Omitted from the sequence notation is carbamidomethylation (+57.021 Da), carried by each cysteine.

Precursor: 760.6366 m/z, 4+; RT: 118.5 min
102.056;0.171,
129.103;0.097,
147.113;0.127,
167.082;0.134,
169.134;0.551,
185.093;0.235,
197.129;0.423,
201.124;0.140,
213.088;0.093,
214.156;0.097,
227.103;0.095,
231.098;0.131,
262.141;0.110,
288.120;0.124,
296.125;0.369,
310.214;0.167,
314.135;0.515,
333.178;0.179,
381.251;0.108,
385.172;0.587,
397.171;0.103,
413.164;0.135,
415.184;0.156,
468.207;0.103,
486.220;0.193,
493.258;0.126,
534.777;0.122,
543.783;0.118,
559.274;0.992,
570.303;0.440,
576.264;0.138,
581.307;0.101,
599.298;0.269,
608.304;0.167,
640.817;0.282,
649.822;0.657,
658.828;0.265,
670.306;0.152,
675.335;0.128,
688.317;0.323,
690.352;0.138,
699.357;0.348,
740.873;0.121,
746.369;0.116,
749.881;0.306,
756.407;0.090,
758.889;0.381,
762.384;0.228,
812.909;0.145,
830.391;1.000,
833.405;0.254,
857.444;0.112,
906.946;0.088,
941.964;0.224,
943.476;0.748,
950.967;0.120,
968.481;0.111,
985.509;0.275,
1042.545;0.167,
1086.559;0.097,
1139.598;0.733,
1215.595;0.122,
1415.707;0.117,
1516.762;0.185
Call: QLQRTETGATETVTPSEAPVLAAEPEADK, secure
Formula: C128H211N35O50
Calculated monoisotopic mass: 3038.5044 Da
Error: +4.2 ppm
Matched intensity: 88%
Backbone bonds with an ion: 17 of 28
Order not fixed by the main ion series: Q1-E6, G8-A9, P15-A18, P25-E26
Ion assignments: 830.391 [y8]; 559.274 [y5]; 943.476 [y9]; 1139.598 [y11]; 649.822 [b12-H2O^2]; 385.172 [int(PSEA)]; 169.134 [int(PV-CO)]; 314.135 [int(PSE)]; 570.303 [y11^2]; 197.129 [int(PV)]; 758.889 [b14^2]; 296.125 [int(PSE-H2O)]; 699.357 [b13-H2O^2]; 688.317 [y6]; 749.881 [b14-H2O^2]; 985.509 [b9]; 599.298 [b11-H2O^2]; 658.828 [b12^2]; 185.093 [int(PS)]; 762.384 [y15^2]; 941.964 [b18-H2O^2]; 1516.762 [b14]; 333.178 [y3]; 102.056 [immonium E]; 310.214 [int(PVL)]; 608.304 [b11^2]; 1042.545 [y10]; 415.184 [int(TPSE)]; 670.306 [y6-H2O]; 812.909 [y16^2]; 201.124 [int(TV)]; 167.082 [int(PS-H2O)]; 231.098 [int(TE)]; 147.113 [y1]; 493.258 [b9^2]; 288.120 [int(ETG)]; 1215.595 [b11]; 534.777 [b10-H2O^2]; 950.967 [b18^2]; 543.783 [b10^2]; 1415.707 [b13]; 857.444 [b7]; 968.481 [b9-NH3]; 262.141 [y2]; 381.251 [int(APVL)]; 129.103 [y1-H2O]; 214.156 [a2]; 1086.559 [b10]; 227.103 [int(EP)]; 213.088 [int(TE-H2O)]; 756.407 [b6]; 906.946 [b17-NH3^2]

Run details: Derived from Homo sapiens. Sample details: material: colorectal tissue, microdissected cells (FFPE); clinical group: normal mucosa. Fragmentation by HCD.